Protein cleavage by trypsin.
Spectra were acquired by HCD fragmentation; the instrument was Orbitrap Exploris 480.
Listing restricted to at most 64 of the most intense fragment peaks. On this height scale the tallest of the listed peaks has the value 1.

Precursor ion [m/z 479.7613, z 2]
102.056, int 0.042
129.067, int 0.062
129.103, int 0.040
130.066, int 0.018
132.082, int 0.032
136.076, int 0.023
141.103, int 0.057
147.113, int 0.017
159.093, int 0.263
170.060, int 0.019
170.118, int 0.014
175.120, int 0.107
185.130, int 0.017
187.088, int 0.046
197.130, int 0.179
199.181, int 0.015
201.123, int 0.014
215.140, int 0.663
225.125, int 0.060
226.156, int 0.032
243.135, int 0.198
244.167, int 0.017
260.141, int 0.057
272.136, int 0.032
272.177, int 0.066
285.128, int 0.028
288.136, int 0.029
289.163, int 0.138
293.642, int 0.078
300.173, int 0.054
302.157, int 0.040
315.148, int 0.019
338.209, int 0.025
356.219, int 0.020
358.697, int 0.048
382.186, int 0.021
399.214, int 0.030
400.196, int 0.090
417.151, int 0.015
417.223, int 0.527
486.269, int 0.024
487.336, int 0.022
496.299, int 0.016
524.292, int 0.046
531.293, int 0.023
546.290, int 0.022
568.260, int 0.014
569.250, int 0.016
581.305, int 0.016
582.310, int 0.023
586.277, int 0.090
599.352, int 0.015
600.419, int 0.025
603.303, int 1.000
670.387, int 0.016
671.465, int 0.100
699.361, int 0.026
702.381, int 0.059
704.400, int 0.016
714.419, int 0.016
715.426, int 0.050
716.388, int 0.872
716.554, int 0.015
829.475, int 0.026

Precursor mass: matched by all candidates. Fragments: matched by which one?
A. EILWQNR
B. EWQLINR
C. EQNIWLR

A - EILWQNR. How many b and y ions match? 10 for A, 3 for B and 2 for C.

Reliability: 0.99
Peak assignments:
* 175.120 = y1
* 289.163 = y2
* 417.223 = y3
* 603.303 = y4
* 302.157 = y4(2+)
* 716.388 = y5
* 358.697 = y5(2+)
* 829.475 = y6
* 243.135 = b2
* 356.219 = b3
* 272.136 = y2-NH3
* 399.214 = y3-H2O
* 400.196 = y3-NH3
* 586.277 = y4-NH3
* 293.642 = y4-NH3(2+)
* 699.361 = y5-NH3
* 225.125 = b2-H2O
* 338.209 = b3-H2O
* 524.292 = b4-H2O
* 102.056 = a1
* 215.140 = a2
* 272.177 = LW-CO internal
* 300.173 = LW internal
* 315.148 = WQ internal
* 159.093 = imm(W)